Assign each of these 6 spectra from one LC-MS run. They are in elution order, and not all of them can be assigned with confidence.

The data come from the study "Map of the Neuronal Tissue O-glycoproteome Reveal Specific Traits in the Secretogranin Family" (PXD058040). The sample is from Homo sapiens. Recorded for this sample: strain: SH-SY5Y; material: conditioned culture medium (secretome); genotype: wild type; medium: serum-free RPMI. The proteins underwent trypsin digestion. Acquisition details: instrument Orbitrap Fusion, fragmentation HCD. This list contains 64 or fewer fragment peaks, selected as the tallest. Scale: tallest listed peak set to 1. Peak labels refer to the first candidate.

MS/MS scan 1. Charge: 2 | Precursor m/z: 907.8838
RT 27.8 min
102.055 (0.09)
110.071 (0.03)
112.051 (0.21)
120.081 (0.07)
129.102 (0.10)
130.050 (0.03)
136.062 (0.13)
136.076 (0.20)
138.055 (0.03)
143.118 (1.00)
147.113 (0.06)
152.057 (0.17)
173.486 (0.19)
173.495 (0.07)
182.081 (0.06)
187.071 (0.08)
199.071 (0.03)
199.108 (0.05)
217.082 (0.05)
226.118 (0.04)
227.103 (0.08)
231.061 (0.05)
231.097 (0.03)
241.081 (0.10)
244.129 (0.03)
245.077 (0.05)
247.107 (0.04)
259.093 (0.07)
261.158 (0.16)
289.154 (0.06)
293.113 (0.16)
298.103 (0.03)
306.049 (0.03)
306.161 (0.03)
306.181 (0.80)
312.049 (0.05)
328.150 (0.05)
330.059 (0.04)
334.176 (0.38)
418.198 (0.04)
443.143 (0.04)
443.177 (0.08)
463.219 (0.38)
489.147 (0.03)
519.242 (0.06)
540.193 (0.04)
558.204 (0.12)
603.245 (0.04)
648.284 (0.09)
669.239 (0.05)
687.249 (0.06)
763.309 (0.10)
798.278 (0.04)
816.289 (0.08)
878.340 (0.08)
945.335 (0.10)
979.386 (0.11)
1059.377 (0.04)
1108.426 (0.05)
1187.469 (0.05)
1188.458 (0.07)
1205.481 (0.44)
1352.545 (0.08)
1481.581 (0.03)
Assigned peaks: {"147.113": "y1 +K", "261.158": "y2 +N", "519.242": "y4 +EE", "648.284": "y5 +E", "763.309": "y6 +D", "878.340": "y7 +D", "979.386": "y8 +T", "1108.426": "y9 +E", "1205.481": "y10 +P", "603.245": "y10²⁺", "1352.545": "y11 +F", "1481.581": "y12 +E", "334.176": "b2 +[Carbamidomethyl]-IY", "463.219": "b3 +E", "129.102": "y1-H2O", "244.129": "y2-NH3", "1187.469": "y10-H2O", "1188.458": "y10-NH3", "143.118": "a1", "306.181": "a2", "199.071": "TD-H2O internal", "199.108": "PE-CO internal", "217.082": "TD internal", "227.103": "PE internal", "231.061": "DD internal", "231.097": "ET internal", "241.081": "EE-H2O internal", "245.077": "DE internal", "259.093": "EE internal", "293.113": "YE internal", "328.150": "PET internal", "443.177": "PETD internal", "489.147": "DDEE internal", "558.204": "PETDD internal", "687.249": "PETDDE internal", "102.055": "imm(E)", "120.081": "imm(F)", "136.076": "imm(Y)"}
Best candidate: [Carbamidomethyl]-IYEFPETDDEEENK
Assignment confidence: 70%

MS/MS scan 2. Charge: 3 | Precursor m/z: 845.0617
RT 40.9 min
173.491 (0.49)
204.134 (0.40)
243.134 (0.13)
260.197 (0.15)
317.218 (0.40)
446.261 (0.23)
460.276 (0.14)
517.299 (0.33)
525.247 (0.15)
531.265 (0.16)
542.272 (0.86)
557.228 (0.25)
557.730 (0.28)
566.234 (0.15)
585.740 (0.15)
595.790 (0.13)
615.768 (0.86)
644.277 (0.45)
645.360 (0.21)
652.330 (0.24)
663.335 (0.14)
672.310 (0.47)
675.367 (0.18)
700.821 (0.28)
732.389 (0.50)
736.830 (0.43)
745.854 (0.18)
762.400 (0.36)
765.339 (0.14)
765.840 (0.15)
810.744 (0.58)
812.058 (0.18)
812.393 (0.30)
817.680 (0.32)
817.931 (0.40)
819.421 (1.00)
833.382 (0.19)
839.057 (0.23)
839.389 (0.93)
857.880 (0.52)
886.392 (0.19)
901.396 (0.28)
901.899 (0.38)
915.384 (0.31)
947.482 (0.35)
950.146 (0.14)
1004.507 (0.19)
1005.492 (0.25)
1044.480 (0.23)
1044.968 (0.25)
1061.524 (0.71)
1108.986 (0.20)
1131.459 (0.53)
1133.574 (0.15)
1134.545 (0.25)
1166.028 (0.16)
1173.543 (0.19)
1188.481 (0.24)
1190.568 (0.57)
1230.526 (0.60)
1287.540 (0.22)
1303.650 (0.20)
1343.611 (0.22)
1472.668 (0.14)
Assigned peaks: none made
Best candidate: unknown

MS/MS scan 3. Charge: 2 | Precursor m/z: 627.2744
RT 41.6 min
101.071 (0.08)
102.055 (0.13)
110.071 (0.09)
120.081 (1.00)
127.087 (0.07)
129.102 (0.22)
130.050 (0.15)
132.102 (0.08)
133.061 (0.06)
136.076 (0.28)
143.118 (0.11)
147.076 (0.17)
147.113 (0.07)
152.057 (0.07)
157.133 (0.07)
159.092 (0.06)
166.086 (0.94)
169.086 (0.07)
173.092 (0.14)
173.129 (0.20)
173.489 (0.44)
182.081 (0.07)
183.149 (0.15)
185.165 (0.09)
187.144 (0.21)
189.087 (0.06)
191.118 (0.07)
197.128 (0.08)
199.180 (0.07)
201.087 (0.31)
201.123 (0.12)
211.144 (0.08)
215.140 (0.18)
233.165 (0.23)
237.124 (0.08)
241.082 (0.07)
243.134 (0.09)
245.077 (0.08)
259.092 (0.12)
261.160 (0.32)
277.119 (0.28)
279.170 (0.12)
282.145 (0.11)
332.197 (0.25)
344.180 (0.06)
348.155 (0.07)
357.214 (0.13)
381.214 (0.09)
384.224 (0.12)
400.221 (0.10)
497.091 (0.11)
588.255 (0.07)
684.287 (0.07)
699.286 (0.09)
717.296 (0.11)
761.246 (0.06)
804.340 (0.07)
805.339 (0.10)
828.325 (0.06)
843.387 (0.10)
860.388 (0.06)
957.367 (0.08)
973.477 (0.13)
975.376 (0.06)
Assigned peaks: {"166.086": "y1 +F", "279.170": "y2 +L", "215.140": "b2 +TL", "344.180": "b3 +E", "588.255": "b5 +ED", "717.296": "b6 +E", "975.376": "b8 +EE", "261.160": "y2-H2O", "197.128": "b2-H2O", "699.286": "b6-H2O", "828.325": "b7-H2O", "957.367": "b8-H2O", "187.144": "a2", "102.055": "imm(E)", "120.081": "imm(F)"}
Best candidate: TLEEDEEELF
Assignment confidence: 99%
Mass error: -0.4 ppm; Backbone bonds with an ion: 6 of 9; Protein: Ran-specific GTPase-activating protein (RANBP1, P43487); Protein's organism: Homo sapiens

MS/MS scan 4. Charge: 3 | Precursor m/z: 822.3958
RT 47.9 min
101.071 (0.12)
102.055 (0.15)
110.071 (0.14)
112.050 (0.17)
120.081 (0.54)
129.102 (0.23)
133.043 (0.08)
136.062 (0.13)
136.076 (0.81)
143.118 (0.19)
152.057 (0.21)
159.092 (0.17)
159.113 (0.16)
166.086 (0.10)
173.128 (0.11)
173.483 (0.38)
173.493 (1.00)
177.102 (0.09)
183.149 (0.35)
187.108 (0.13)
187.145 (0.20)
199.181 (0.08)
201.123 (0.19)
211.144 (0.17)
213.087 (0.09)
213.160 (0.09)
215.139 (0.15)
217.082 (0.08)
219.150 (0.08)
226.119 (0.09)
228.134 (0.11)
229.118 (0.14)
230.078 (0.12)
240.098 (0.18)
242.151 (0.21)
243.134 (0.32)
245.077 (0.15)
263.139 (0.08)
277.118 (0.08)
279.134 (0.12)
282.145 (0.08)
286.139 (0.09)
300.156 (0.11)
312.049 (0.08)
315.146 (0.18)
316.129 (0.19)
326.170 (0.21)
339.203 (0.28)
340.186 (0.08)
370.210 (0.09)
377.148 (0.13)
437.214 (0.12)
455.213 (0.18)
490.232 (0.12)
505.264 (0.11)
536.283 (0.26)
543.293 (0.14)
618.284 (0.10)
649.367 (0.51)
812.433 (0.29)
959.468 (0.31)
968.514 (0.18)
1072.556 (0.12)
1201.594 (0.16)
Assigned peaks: {"437.214": "b4", "536.283": "b5 +V", "649.367": "b6 +I", "812.433": "b7 +Y", "959.468": "b8 +M[Oxidation]", "1072.556": "b9 +I", "1201.594": "b10 +E", "242.151": "y2-H2O", "243.134": "y2-NH3", "370.210": "y3-H2O", "282.145": "GLE-H2O internal", "300.156": "GLE internal", "326.170": "PID internal", "340.186": "IEP internal", "455.213": "EPID internal", "505.264": "EVIY internal", "101.071": "imm(Q)", "102.055": "imm(E)", "110.071": "imm(H)", "133.043": "imm(C(cam))", "136.076": "imm(Y)"}
Best candidate: HGLEVIYM[Oxidation]IEPIDEYC[Carbamidomethyl]VQQL
Assignment confidence: 90%
Mass error: +0.1 ppm; Backbone bonds with an ion: 7 of 19; Protein: Heat shock protein HSP 90-alpha (HSP90AA1, P07900); Protein's organism: Homo sapiens

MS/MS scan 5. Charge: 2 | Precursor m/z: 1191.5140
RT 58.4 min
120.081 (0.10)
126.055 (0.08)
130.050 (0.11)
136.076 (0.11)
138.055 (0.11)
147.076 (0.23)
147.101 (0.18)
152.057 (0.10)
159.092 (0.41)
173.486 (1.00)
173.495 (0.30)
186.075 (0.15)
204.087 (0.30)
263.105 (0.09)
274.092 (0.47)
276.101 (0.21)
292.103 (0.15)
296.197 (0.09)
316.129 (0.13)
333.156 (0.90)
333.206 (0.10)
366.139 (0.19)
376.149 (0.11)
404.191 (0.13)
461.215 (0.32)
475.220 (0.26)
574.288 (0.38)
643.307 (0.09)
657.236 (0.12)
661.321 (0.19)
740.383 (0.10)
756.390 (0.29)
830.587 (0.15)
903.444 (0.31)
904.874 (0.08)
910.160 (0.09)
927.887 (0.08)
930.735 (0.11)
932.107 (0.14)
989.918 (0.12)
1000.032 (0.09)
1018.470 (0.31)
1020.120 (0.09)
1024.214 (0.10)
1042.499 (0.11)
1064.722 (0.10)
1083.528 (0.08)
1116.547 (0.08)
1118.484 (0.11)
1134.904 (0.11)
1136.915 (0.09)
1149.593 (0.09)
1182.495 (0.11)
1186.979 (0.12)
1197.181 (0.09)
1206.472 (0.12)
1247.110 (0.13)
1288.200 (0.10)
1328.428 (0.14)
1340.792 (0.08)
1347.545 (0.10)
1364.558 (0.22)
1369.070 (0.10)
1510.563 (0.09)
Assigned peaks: {"147.076": "y1 +Q", "333.156": "y2 +W", "404.191": "y3 +A", "461.215": "y4 +G", "1364.558": "y11", "376.149": "b3 +DYP", "475.220": "b4 +V", "574.288": "b5 +V", "661.321": "b6 +S", "903.444": "b8 +IE", "1018.470": "b9 +D", "130.050": "y1-NH3", "316.129": "y2-NH3", "1347.545": "y11-NH3", "643.307": "b6-H2O", "756.390": "b7-H2O", "1182.495": "precursor-H2O²⁺", "296.197": "PVV internal", "120.081": "imm(F)", "136.076": "imm(Y)", "159.092": "imm(W)"}
Best candidate: DYPVVSIEDPFDQDDWGAWQ
Assignment confidence: 99%
Mass error: +0.4 ppm; Backbone bonds with an ion: 10 of 19; Protein: Alpha-enolase (ENO1, P06733); Protein's organism: Homo sapiens

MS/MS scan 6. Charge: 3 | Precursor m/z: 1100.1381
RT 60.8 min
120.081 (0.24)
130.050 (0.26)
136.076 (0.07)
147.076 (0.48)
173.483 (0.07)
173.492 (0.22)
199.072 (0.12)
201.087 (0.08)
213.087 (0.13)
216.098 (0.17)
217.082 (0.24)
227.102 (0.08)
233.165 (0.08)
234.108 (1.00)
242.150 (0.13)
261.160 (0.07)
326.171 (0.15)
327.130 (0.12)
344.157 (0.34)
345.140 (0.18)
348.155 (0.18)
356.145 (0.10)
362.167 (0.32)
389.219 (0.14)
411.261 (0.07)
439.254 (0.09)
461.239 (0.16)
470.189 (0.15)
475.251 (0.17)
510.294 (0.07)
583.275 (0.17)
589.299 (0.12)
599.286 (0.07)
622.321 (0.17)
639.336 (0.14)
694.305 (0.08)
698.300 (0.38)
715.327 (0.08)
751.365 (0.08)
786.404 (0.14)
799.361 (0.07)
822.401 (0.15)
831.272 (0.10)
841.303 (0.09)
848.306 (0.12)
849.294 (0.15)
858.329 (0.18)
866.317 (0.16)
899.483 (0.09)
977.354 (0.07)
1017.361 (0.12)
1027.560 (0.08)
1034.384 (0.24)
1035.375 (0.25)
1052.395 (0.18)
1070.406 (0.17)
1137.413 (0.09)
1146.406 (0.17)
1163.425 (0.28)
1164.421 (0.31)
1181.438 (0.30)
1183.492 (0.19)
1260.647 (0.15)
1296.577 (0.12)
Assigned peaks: {"147.076": "y1 +Q", "234.108": "y2 +S", "362.167": "y3 +Q", "475.251": "y4 +L", "622.321": "y5 +F", "751.365": "y6 +E", "822.401": "y7 +A", "1260.647": "y11", "866.317": "b8", "1052.395": "b9 +W", "1181.438": "b10 +E", "130.050": "y1-NH3", "216.098": "y2-H2O", "217.082": "y2-NH3", "344.157": "y3-H2O", "345.140": "y3-NH3", "848.306": "b8-H2O", "849.294": "b8-NH3", "1034.384": "b9-H2O", "1035.375": "b9-NH3", "1163.425": "b10-H2O", "1164.421": "b10-NH3", "201.087": "AE internal", "213.087": "PD internal", "227.102": "EP internal", "233.165": "FL-CO internal", "242.150": "LQ internal", "261.160": "FL internal", "326.171": "PDL internal", "348.155": "AEF internal", "356.145": "EPE internal", "389.219": "FLQ internal", "439.254": "PDLI internal", "461.239": "IAEF internal", "470.189": "PEEN internal", "510.294": "PDLIA internal", "583.275": "PEENL internal", "639.336": "PDLIAE internal", "698.300": "PEENLD internal", "120.081": "imm(F)"}
Best candidate: GFSDEDNTWEPEENLDC[Carbamidomethyl]PDLIAEFLQSQ
Assignment confidence: 90%
Mass error: -0.2 ppm; Backbone bonds with an ion: 11 of 27; Protein: Chromobox protein homolog 1 (CBX1, P83916); Protein's organism: Homo sapiens